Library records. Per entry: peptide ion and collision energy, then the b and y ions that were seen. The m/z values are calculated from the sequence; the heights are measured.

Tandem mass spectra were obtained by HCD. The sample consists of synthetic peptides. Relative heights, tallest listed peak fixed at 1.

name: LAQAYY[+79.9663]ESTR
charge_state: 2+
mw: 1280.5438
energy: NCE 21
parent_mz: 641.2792
ms2:
- [175.119, 0.03, "y1"]
- [185.128, 0.11, "b2"]
- [276.167, 0.03, "y2"]
- [313.187, 0.36, "b3"]
- [363.199, 0.04, "y3"]
- [384.224, 0.26, "b4"]
- [449.671, 0.10, "y6^2+"]
- [485.189, 0.02, "y7^2+"]
- [492.241, 0.09, "y4"]
- [547.287, 0.12, "b5"]
- [549.219, 1.00, "y8^2+"]
- [584.737, 0.24, "y9^2+"]
- [735.271, 0.34, "y5"]
- [790.317, 0.04, "b6"]
- [898.334, 0.56, "y6"]
- [919.360, 0.02, "b7"]
- [969.371, 0.75, "y7"]
- [1097.430, 0.07, "y8"]
- [1168.467, 0.03, "y9"]

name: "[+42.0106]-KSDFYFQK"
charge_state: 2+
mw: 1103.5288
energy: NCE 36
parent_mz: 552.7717
ms2:
- [147.113, 0.42, "y1"]
- [171.113, 1.00, "b1"]
- [258.145, 0.94, "b2"]
- [275.171, 0.44, "y2"]
- [373.172, 0.21, "b3"]
- [422.240, 0.73, "y3"]
- [520.240, 0.11, "b4"]
- [585.303, 0.29, "y4"]
- [683.304, 0.13, "b5"]
- [732.372, 0.33, "y5"]
- [830.372, 0.05, "b6"]
- [847.398, 0.19, "y6"]
- [934.430, 0.75, "y7"]
- [958.430, 0.02, "b7"]

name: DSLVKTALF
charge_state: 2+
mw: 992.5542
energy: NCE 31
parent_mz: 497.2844
ms2:
- [166.086, 1.00, "y1"]
- [203.066, 0.22, "b2"]
- [279.170, 0.14, "y2"]
- [316.150, 0.23, "b3"]
- [396.255, 0.08, "y7^2+"]
- [415.219, 0.12, "b4"]
- [451.255, 0.02, "y4"]
- [543.314, 0.03, "b5"]
- [579.350, 0.41, "y5"]
- [644.361, 0.04, "b6"]
- [678.419, 0.46, "y6"]
- [715.398, 0.29, "b7"]
- [791.503, 0.14, "y7"]
- [828.483, 0.15, "b8"]

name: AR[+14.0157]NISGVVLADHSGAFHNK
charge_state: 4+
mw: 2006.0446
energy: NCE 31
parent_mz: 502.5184
ms2:
- [147.113, 0.11, "y1"]
- [261.156, 0.23, "y2"]
- [278.664, 0.05, "b5^2+"]
- [307.174, 0.05, "b6^2+"]
- [356.204, 0.18, "b3"]
- [398.215, 0.16, "y3"]
- [399.532, 0.04, "y11^3+"]
- [449.220, 0.23, "y8^2+"]
- [469.288, 0.16, "b4"]
- [506.733, 0.21, "y9^2+"]
- [542.252, 0.81, "y10^2+"]
- [545.283, 0.04, "y4"]
- [556.320, 0.18, "b5"]
- [598.794, 1.00, "y11^2+"]
- [613.342, 0.96, "b6"]
- [648.328, 0.60, "y12^2+"]
- [673.342, 0.12, "y6"]
- [712.410, 0.78, "b7"]
- [726.373, 0.18, "y14^2+"]
- [760.374, 0.26, "y7"]
- [769.889, 0.05, "y15^2+"]
- [811.478, 0.24, "b8"]
- [897.433, 0.10, "y8"]
- [1012.460, 0.11, "y9"]
- [1083.497, 0.10, "y10"]

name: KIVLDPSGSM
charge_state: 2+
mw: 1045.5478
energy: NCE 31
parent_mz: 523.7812
ms2:
- [150.058, 1.00, "y1"]
- [237.090, 0.49, "y2"]
- [242.186, 0.09, "b2"]
- [294.112, 0.09, "y3"]
- [333.713, 0.03, "b6^2+"]
- [341.255, 0.19, "b3"]
- [377.229, 0.03, "b7^2+"]
- [381.144, 0.04, "y4"]
- [405.740, 0.01, "b8^2+"]
- [449.256, 0.04, "b9^2+"]
- [454.339, 0.29, "b4"]
- [478.197, 0.64, "y5"]
- [569.366, 0.58, "b5"]
- [593.224, 0.22, "y6"]
- [666.419, 0.02, "b6"]
- [706.308, 0.03, "y7"]
- [753.451, 0.20, "b7"]
- [805.376, 0.02, "y8"]
- [810.472, 0.37, "b8"]
- [897.504, 0.39, "b9"]

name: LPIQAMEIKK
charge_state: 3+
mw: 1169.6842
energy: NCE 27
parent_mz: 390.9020
ms2:
- [147.113, 0.14, "y1"]
- [194.650, 0.09, "y3^2+"]
- [211.144, 0.33, "b2"]
- [275.208, 0.16, "y2"]
- [324.228, 0.02, "b3"]
- [324.691, 0.01, "y5^2+"]
- [360.210, 0.03, "y6^2+"]
- [388.292, 0.18, "y3"]
- [424.239, 0.13, "y7^2+"]
- [452.287, 0.08, "b4"]
- [480.781, 0.30, "y8^2+"]
- [517.334, 0.30, "y4"]
- [523.324, 0.14, "b5"]
- [529.307, 1.00, "y9^2+"]
- [648.375, 0.14, "y5"]
- [654.364, 0.01, "b6"]
- [719.412, 0.36, "y6"]
- [783.407, 0.06, "b7"]
- [847.471, 0.45, "y7"]
- [960.555, 0.13, "y8"]

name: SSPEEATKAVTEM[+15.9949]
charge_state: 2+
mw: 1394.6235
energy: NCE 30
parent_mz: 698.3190
ms2:
- [166.053, 0.32, "y1"]
- [175.071, 0.03, "b2"]
- [295.096, 0.07, "y2"]
- [396.144, 0.19, "y3"]
- [611.287, 1.00, "y11^2+"]
- [694.344, 0.07, "y6"]
- [795.392, 0.13, "y7"]
- [866.429, 0.19, "y8"]
- [901.426, 0.07, "b9"]
- [995.471, 0.18, "y9"]
- [1000.495, 0.11, "b10"]
- [1101.542, 0.04, "b11"]
- [1124.514, 0.07, "y10"]
- [1221.567, 0.05, "y11"]